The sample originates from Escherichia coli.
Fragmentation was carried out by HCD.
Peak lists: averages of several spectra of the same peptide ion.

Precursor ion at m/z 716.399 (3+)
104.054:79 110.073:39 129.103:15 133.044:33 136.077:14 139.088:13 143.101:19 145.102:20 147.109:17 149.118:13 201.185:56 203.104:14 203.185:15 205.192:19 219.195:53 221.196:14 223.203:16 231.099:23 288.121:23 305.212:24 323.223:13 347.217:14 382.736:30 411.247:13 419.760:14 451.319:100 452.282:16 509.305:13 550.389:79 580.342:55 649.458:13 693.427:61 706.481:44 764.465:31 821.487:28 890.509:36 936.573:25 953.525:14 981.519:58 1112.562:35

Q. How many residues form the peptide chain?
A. 15 residues long.

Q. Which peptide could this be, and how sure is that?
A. [+304.2054]-FGAIAGC[+57.0215]MVTEGVVK[+304.2054]
Probability: 99%
Runners-up: none

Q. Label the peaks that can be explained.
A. 451.319 y1, 550.389 y2, 649.458 y3, 706.481 y4, 936.573 y6, 452.282 b1, 509.305 b2, 580.342 b3, 693.427 b4, 764.465 b5, 821.487 b6, 981.519 b7, 1112.562 b8, 953.525 a7, 203.104 int(TE-28), 231.099 int(TE), 288.121 int(TEG), 104.054 imm(M), 133.044 imm(C(cam)), 305.212 cleaved tag

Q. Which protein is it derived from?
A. Translation initiation factor IF-2 (infB, P0A705), residues 809 to 823.

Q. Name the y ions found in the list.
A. y1, y2, y3, y4 and y6.